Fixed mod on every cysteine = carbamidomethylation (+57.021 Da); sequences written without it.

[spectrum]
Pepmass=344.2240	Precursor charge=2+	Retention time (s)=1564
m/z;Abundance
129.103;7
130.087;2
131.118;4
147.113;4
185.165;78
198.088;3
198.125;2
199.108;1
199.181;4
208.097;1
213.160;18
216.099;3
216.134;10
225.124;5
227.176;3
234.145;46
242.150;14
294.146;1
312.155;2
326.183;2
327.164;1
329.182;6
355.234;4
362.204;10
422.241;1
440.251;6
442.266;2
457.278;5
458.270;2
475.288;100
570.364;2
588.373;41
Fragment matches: y(1)-H2O at 129.103; y(1)-NH3 at 130.087; y(1) at 147.113; a(2) at 185.165; internal-QS-H2O at 198.088; internal-LL-CO at 199.181; b(2) at 213.160; internal-QS at 216.099; y(2)-H2O at 216.134; internal-LL at 227.176; y(2) at 234.145; internal-LQ at 242.150; internal-LQS at 329.182; internal-LLQ at 355.234; y(3) at 362.204; internal-LLQS at 442.266; y(4)-H2O at 457.278; y(4) at 475.288; y(5)-H2O at 570.364; y(5) at 588.373
Possible sequences:
1. VLLQSK - confident
Mods: none | Formula: C31H58N8O9 | Bonds covered: 5 of 5

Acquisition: Source organism: Homo sapiens. Fragmentation was done with HCD.